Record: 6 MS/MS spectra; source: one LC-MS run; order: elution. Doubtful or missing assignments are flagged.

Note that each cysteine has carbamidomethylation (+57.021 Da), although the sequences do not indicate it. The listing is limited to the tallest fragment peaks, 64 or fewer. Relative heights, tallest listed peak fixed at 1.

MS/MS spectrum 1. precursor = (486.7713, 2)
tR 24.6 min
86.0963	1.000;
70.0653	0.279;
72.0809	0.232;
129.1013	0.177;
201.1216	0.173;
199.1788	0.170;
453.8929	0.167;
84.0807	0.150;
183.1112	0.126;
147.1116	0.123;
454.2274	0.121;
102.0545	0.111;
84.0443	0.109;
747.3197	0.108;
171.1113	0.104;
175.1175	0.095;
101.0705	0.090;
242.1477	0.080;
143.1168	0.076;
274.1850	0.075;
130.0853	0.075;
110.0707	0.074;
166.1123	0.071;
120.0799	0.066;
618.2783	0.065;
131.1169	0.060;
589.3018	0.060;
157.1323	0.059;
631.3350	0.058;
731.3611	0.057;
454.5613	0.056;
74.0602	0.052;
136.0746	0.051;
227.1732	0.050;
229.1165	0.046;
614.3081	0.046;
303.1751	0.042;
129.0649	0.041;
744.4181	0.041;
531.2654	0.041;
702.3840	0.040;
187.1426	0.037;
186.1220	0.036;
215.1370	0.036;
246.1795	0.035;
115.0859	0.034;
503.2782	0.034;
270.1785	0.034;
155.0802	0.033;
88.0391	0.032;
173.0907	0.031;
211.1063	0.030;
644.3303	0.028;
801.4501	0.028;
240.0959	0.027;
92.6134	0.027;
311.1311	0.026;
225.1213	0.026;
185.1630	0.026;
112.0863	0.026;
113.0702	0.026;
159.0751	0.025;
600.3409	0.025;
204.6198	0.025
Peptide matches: {"EVIQQEVK": "almost certain, 99%"}
Share of listed intensity explained: 47%; Cleavages seen: 5 of 7; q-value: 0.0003; Source protein: Ubiquitin family domain containing 1 (UBFD1, A0A671UFG1); Taxon: Sparus aurata
Annotation:
86.0963	1.000 imm. L/I;
70.0653	0.279 ?;
72.0809	0.232 imm. V;
129.1013	0.177 y1-H2O;
201.1216	0.173 a2;
199.1788	0.170 ?;
453.8929	0.167 ?;
84.0807	0.150 imm. K-NH3;
183.1112	0.126 ?;
147.1116	0.123 y1;
454.2274	0.121 ?;
102.0545	0.111 a1;
84.0443	0.109 imm. E-H2O;
747.3197	0.108 ?;
171.1113	0.104 ?;
175.1175	0.095 ?;
101.0705	0.090 imm. Q;
242.1477	0.080 ?;
143.1168	0.076 ?;
274.1850	0.075 ?;
130.0853	0.075 y1-NH3;
110.0707	0.074 ?;
166.1123	0.071 ?;
120.0799	0.066 ?;
618.2783	0.065 ?;
131.1169	0.060 ?;
589.3018	0.060 ?;
157.1323	0.059 ?;
631.3350	0.058 y5;
731.3611	0.057 ?;
454.5613	0.056 ?;
74.0602	0.052 ?;
136.0746	0.051 ?;
227.1732	0.050 ?;
229.1165	0.046 b2;
614.3081	0.046 y5-NH3;
303.1751	0.042 ?;
129.0649	0.041 ?;
744.4181	0.041 y6;
531.2654	0.041 ?;
702.3840	0.040 ?;
187.1426	0.037 ?;
186.1220	0.036 ?;
215.1370	0.036 ?;
246.1795	0.035 y2;
115.0859	0.034 ?;
503.2782	0.034 y4;
270.1785	0.034 ?;
155.0802	0.033 ?;
88.0391	0.032 ?;
173.0907	0.031 ?;
211.1063	0.030 b2-H2O;
644.3303	0.028 ?;
801.4501	0.028 ?;
240.0959	0.027 ?;
92.6134	0.027 ?;
311.1311	0.026 ?;
225.1213	0.026 ?;
185.1630	0.026 ?;
112.0863	0.026 ?;
113.0702	0.026 ?;
159.0751	0.025 ?;
600.3409	0.025 ?;
204.6198	0.025 ?

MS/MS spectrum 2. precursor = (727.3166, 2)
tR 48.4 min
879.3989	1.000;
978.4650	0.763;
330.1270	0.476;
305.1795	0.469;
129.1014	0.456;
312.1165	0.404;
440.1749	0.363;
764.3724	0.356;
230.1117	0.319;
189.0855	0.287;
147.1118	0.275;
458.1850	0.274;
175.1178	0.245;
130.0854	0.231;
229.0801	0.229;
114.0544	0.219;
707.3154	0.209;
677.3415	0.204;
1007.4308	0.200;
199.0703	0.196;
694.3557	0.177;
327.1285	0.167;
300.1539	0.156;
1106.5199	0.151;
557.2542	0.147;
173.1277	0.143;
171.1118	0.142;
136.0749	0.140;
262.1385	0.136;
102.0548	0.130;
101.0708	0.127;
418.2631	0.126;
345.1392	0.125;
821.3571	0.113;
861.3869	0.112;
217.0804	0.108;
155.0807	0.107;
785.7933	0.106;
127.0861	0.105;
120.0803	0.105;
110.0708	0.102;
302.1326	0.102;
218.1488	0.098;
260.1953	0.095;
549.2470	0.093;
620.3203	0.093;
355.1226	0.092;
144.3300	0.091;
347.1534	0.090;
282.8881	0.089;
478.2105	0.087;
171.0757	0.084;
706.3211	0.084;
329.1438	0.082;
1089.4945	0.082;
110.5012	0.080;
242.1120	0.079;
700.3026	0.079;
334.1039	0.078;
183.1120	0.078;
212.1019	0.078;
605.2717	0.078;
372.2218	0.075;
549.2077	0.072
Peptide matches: {"LGEM[Oxidation]WNGTASEDK": "highly likely, 90%"}
Share of listed intensity explained: 19%; Cleavages seen: 9 of 12; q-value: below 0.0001; Source protein: High mobility group-T protein-like (LOC115594324, A0A671YGC2); Taxon: Sparus aurata
Annotation:
879.3989	1.000 ?;
978.4650	0.763 ?;
330.1270	0.476 ?;
305.1795	0.469 ?;
129.1014	0.456 y1-H2O;
312.1165	0.404 ?;
440.1749	0.363 ?;
764.3724	0.356 ?;
230.1117	0.319 ?;
189.0855	0.287 ?;
147.1118	0.275 y1;
458.1850	0.274 ?;
175.1178	0.245 ?;
130.0854	0.231 y1-NH3;
229.0801	0.229 ?;
114.0544	0.219 ?;
707.3154	0.209 y7;
677.3415	0.204 ?;
1007.4308	0.200 y9;
199.0703	0.196 ?;
694.3557	0.177 ?;
327.1285	0.167 ?;
300.1539	0.156 b3;
1106.5199	0.151 ?;
557.2542	0.147 ?;
173.1277	0.143 ?;
171.1118	0.142 b2;
136.0749	0.140 ?;
262.1385	0.136 y2;
102.0548	0.130 imm. E;
101.0708	0.127 ?;
418.2631	0.126 ?;
345.1392	0.125 ?;
821.3571	0.113 y8;
861.3869	0.112 ?;
217.0804	0.108 ?;
155.0807	0.107 ?;
785.7933	0.106 ?;
127.0861	0.105 ?;
120.0803	0.105 ?;
110.0708	0.102 ?;
302.1326	0.102 ?;
218.1488	0.098 ?;
260.1953	0.095 ?;
549.2470	0.093 y5;
620.3203	0.093 ?;
355.1226	0.092 ?;
144.3300	0.091 ?;
347.1534	0.090 ?;
282.8881	0.089 ?;
478.2105	0.087 y4;
171.0757	0.084 ?;
706.3211	0.084 ?;
329.1438	0.082 ?;
1089.4945	0.082 ?;
110.5012	0.080 ?;
242.1120	0.079 ?;
700.3026	0.079 ?;
334.1039	0.078 ?;
183.1120	0.078 ?;
212.1019	0.078 ?;
605.2717	0.078 ?;
372.2218	0.075 ?;
549.2077	0.072 ?

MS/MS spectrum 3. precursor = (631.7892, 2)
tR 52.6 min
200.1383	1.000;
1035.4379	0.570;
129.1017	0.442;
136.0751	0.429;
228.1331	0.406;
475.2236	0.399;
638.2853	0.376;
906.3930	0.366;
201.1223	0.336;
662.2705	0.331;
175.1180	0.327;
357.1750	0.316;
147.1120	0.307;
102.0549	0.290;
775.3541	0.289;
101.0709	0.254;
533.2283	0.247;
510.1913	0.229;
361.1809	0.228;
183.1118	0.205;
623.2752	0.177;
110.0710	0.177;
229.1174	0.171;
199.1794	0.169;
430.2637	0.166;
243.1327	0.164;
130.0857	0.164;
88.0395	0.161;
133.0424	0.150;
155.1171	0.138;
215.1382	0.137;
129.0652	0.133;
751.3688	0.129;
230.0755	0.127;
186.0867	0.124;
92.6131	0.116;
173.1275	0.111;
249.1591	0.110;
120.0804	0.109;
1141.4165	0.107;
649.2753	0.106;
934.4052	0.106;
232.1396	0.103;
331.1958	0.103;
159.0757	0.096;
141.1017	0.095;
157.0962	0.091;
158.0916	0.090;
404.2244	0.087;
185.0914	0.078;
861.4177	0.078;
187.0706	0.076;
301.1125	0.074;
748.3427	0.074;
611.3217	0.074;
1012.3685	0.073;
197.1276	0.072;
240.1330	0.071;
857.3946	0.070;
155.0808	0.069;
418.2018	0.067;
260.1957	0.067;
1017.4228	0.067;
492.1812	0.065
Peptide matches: {"NIEMIEGDEGR": "almost certain, 99%"}
Share of listed intensity explained: 41%; Cleavages seen: 8 of 10; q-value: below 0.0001; Source protein: hexokinase (HKDC1, A0A671YLH7); Taxon: Sparus aurata
Annotation:
200.1383	1.000 a2;
1035.4379	0.570 y9;
129.1017	0.442 ?;
136.0751	0.429 ?;
228.1331	0.406 b2;
475.2236	0.399 ?;
638.2853	0.376 ?;
906.3930	0.366 y8;
201.1223	0.336 ?;
662.2705	0.331 y6;
175.1180	0.327 y1;
357.1750	0.316 b3;
147.1120	0.307 ?;
102.0549	0.290 imm. E;
775.3541	0.289 y7;
101.0709	0.254 ?;
533.2283	0.247 y5;
510.1913	0.229 ?;
361.1809	0.228 y3;
183.1118	0.205 ?;
623.2752	0.177 p-NH3^2+;
110.0710	0.177 ?;
229.1174	0.171 ?;
199.1794	0.169 ?;
430.2637	0.166 ?;
243.1327	0.164 ?;
130.0857	0.164 ?;
88.0395	0.161 imm. D;
133.0424	0.150 ?;
155.1171	0.138 ?;
215.1382	0.137 ?;
129.0652	0.133 ?;
751.3688	0.129 ?;
230.0755	0.127 ?;
186.0867	0.124 ?;
92.6131	0.116 ?;
173.1275	0.111 ?;
249.1591	0.110 ?;
120.0804	0.109 ?;
1141.4165	0.107 ?;
649.2753	0.106 ?;
934.4052	0.106 ?;
232.1396	0.103 y2;
331.1958	0.103 ?;
159.0757	0.096 ?;
141.1017	0.095 ?;
157.0962	0.091 ?;
158.0916	0.090 y1-NH3;
404.2244	0.087 ?;
185.0914	0.078 ?;
861.4177	0.078 ?;
187.0706	0.076 ?;
301.1125	0.074 ?;
748.3427	0.074 ?;
611.3217	0.074 ?;
1012.3685	0.073 ?;
197.1276	0.072 ?;
240.1330	0.071 ?;
857.3946	0.070 ?;
155.0808	0.069 ?;
418.2018	0.067 ?;
260.1957	0.067 ?;
1017.4228	0.067 y9-H2O;
492.1812	0.065 ?

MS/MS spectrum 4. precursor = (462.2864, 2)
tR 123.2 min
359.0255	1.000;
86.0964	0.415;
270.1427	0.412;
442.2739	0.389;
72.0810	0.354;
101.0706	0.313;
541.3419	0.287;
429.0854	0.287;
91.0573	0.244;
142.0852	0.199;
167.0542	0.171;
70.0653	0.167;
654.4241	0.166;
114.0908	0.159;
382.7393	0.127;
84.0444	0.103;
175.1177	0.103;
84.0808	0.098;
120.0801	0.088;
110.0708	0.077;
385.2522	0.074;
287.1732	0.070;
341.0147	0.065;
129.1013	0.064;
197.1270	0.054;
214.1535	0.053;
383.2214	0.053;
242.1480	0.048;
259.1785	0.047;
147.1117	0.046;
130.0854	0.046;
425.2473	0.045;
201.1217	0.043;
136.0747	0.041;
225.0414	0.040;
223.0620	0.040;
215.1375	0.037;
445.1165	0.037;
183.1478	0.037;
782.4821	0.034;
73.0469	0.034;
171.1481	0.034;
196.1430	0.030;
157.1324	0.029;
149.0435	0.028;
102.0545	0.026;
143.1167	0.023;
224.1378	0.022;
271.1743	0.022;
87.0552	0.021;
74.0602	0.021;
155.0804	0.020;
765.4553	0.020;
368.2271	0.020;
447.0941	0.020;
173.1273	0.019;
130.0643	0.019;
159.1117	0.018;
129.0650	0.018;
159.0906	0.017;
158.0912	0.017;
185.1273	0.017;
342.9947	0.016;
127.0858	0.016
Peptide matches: {"[Acetyl]-VQLVGPLR": "almost certain, 99%"}
Share of listed intensity explained: 52%; Cleavages seen: 6 of 7; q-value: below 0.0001; Source protein: SUMO-activating enzyme subunit 2 (UBA2, A0A671UV40); Taxon: Sparus aurata
Annotation:
359.0255	1.000 ?;
86.0964	0.415 imm. L/I;
270.1427	0.412 b2;
442.2739	0.389 y4;
72.0810	0.354 imm. V;
101.0706	0.313 imm. Q;
541.3419	0.287 y5;
429.0854	0.287 ?;
91.0573	0.244 ?;
142.0852	0.199 b1;
167.0542	0.171 ?;
70.0653	0.167 imm. P;
654.4241	0.166 y6;
114.0908	0.159 a1;
382.7393	0.127 ?;
84.0444	0.103 imm. Q-NH3;
175.1177	0.103 y1;
84.0808	0.098 ?;
120.0801	0.088 ?;
110.0708	0.077 ?;
385.2522	0.074 y3;
287.1732	0.070 ?;
341.0147	0.065 ?;
129.1013	0.064 ?;
197.1270	0.054 ?;
214.1535	0.053 ?;
383.2214	0.053 b3;
242.1480	0.048 a2;
259.1785	0.047 ?;
147.1117	0.046 ?;
130.0854	0.046 ?;
425.2473	0.045 y4-NH3;
201.1217	0.043 ?;
136.0747	0.041 ?;
225.0414	0.040 ?;
223.0620	0.040 ?;
215.1375	0.037 ?;
445.1165	0.037 ?;
183.1478	0.037 ?;
782.4821	0.034 y7;
73.0469	0.034 ?;
171.1481	0.034 ?;
196.1430	0.030 ?;
157.1324	0.029 ?;
149.0435	0.028 ?;
102.0545	0.026 ?;
143.1167	0.023 ?;
224.1378	0.022 ?;
271.1743	0.022 y5^2+;
87.0552	0.021 ?;
74.0602	0.021 ?;
155.0804	0.020 internal GP;
765.4553	0.020 y7-NH3;
368.2271	0.020 y3-NH3;
447.0941	0.020 ?;
173.1273	0.019 ?;
130.0643	0.019 ?;
159.1117	0.018 ?;
129.0650	0.018 ?;
159.0906	0.017 ?;
158.0912	0.017 y1-NH3;
185.1273	0.017 ?;
342.9947	0.016 ?;
127.0858	0.016 internal GP-CO

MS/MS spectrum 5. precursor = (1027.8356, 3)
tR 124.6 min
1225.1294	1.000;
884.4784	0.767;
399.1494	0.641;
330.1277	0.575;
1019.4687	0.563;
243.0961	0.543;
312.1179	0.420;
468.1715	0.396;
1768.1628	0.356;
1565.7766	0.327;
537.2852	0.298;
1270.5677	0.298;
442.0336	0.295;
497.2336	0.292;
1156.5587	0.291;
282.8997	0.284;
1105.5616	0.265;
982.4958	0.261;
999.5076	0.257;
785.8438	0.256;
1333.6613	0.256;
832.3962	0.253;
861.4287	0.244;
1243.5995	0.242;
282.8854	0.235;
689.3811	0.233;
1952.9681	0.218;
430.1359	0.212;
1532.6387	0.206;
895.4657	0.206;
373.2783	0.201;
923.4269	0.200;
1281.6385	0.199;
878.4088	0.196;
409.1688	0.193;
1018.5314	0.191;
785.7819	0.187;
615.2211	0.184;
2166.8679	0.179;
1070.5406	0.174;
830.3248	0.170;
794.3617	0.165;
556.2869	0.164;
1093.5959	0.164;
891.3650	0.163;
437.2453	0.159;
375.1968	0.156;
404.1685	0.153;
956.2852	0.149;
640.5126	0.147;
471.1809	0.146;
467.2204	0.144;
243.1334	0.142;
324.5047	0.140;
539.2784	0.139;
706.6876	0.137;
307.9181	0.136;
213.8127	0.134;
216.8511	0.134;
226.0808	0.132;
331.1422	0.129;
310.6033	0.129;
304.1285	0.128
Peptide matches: {"[Acetyl]-AESSSEPAAAADLLIEQNKDDPAGPAGSISK": "about even, 60%"}
Annotation:
1225.1294	1.000 y25^2+;
884.4784	0.767 y10;
399.1494	0.641 b4-H2O;
330.1277	0.575 b3;
1019.4687	0.563 ?;
243.0961	0.543 b2;
312.1179	0.420 b3-H2O;
468.1715	0.396 ?;
1768.1628	0.356 ?;
1565.7766	0.327 ?;
537.2852	0.298 ?;
1270.5677	0.298 ?;
442.0336	0.295 ?;
497.2336	0.292 internal PAAAAD;
1156.5587	0.291 ?;
282.8997	0.284 ?;
1105.5616	0.265 y22^2+;
982.4958	0.261 ?;
999.5076	0.257 y11;
785.8438	0.256 ?;
1333.6613	0.256 ?;
832.3962	0.253 ?;
861.4287	0.244 ?;
1243.5995	0.242 ?;
282.8854	0.235 ?;
689.3811	0.233 ?;
1952.9681	0.218 ?;
430.1359	0.212 ?;
1532.6387	0.206 ?;
895.4657	0.206 ?;
373.2783	0.201 ?;
923.4269	0.200 ?;
1281.6385	0.199 ?;
878.4088	0.196 ?;
409.1688	0.193 ?;
1018.5314	0.191 ?;
785.7819	0.187 ?;
615.2211	0.184 b6-H2O;
2166.8679	0.179 ?;
1070.5406	0.174 ?;
830.3248	0.170 ?;
794.3617	0.165 ?;
556.2869	0.164 ?;
1093.5959	0.164 ?;
891.3650	0.163 ?;
437.2453	0.159 ?;
375.1968	0.156 ?;
404.1685	0.153 ?;
956.2852	0.149 ?;
640.5126	0.147 ?;
471.1809	0.146 ?;
467.2204	0.144 ?;
243.1334	0.142 ?;
324.5047	0.140 ?;
539.2784	0.139 ?;
706.6876	0.137 ?;
307.9181	0.136 ?;
213.8127	0.134 ?;
216.8511	0.134 ?;
226.0808	0.132 ?;
331.1422	0.129 ?;
310.6033	0.129 ?;
304.1285	0.128 ?

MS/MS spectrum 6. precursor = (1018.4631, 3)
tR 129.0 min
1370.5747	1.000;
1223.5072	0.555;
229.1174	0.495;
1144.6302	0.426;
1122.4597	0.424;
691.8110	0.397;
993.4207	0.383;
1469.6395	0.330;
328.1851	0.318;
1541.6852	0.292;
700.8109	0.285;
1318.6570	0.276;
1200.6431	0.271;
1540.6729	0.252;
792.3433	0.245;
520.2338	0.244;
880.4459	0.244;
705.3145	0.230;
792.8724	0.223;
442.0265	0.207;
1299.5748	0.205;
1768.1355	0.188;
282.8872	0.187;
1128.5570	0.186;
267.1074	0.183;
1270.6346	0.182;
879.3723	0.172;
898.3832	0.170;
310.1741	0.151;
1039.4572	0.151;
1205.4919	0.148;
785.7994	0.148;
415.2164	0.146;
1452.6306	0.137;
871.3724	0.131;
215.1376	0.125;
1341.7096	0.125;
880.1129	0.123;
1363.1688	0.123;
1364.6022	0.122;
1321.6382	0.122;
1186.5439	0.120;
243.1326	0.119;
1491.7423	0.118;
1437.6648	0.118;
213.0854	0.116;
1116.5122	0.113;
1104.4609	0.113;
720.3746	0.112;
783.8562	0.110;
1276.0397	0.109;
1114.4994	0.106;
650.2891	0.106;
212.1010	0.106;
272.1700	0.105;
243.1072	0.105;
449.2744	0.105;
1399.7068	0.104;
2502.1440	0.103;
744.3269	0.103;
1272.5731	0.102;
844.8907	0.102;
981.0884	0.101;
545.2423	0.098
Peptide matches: {"EHPFTMQSVGGQTLAVFTENSSGQSEER": "highly likely, 90%"}
Share of listed intensity explained: 49%; Cleavages seen: 15 of 27; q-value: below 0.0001; Source protein: General transcription factor IIF subunit 2 (GTF2F2, A0A671Y1D5); Taxon: Sparus aurata
Annotation:
1370.5747	1.000 y12;
1223.5072	0.555 y11;
229.1174	0.495 ?;
1144.6302	0.426 ?;
1122.4597	0.424 y10;
691.8110	0.397 b13-H2O^2+;
993.4207	0.383 y9;
1469.6395	0.330 y13;
328.1851	0.318 ?;
1541.6852	0.292 y14 13C;
700.8109	0.285 b13^2+;
1318.6570	0.276 ?;
1200.6431	0.271 ?;
1540.6729	0.252 y14;
792.3433	0.245 y7;
520.2338	0.244 y4;
880.4459	0.244 ?;
705.3145	0.230 y6;
792.8724	0.223 b15^2+;
442.0265	0.207 ?;
1299.5748	0.205 b12;
1768.1355	0.188 ?;
282.8872	0.187 ?;
1128.5570	0.186 ?;
267.1074	0.183 b2;
1270.6346	0.182 ?;
879.3723	0.172 y8;
898.3832	0.170 ?;
310.1741	0.151 ?;
1039.4572	0.151 b9-H2O;
1205.4919	0.148 y11-H2O;
785.7994	0.148 ?;
415.2164	0.146 ?;
1452.6306	0.137 ?;
871.3724	0.131 b7;
215.1376	0.125 internal TL;
1341.7096	0.125 ?;
880.1129	0.123 ?;
1363.1688	0.123 ?;
1364.6022	0.122 ?;
1321.6382	0.122 ?;
1186.5439	0.120 ?;
243.1326	0.119 ?;
1491.7423	0.118 ?;
1437.6648	0.118 ?;
213.0854	0.116 ?;
1116.5122	0.113 ?;
1104.4609	0.113 ?;
720.3746	0.112 ?;
783.8562	0.110 ?;
1276.0397	0.109 ?;
1114.4994	0.106 b10;
650.2891	0.106 b12^2+;
212.1010	0.106 ?;
272.1700	0.105 ?;
243.1072	0.105 internal GGQ;
449.2744	0.105 ?;
1399.7068	0.104 ?;
2502.1440	0.103 ?;
744.3269	0.103 ?;
1272.5731	0.102 ?;
844.8907	0.102 ?;
981.0884	0.101 ?;
545.2423	0.098 ?

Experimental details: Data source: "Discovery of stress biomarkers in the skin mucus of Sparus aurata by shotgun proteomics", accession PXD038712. Sample species: Sparus aurata. The sample: material: skin mucus; treatment: repeated net-handling. The proteins underwent trypsin digestion. Source instrument: Q Exactive.